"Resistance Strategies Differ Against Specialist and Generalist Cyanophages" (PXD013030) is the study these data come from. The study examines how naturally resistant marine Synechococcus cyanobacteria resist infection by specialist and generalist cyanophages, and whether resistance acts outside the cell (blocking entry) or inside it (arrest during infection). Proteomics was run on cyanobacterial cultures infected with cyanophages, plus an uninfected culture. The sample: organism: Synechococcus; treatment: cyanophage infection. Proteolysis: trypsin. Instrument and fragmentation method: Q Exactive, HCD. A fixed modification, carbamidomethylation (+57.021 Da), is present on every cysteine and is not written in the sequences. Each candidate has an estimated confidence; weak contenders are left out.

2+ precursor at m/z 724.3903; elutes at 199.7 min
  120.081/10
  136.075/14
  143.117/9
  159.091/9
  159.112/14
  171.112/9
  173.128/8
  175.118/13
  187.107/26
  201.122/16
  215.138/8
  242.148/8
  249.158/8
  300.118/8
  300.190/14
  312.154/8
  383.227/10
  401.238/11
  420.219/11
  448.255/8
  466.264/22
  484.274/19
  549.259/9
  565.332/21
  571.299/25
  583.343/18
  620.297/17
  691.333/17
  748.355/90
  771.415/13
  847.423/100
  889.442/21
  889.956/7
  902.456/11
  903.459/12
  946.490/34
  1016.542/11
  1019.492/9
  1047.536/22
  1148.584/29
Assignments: no ion series assigned
Peptide call: no peptide assigned
Precursor neutral mass: 1446.766 Da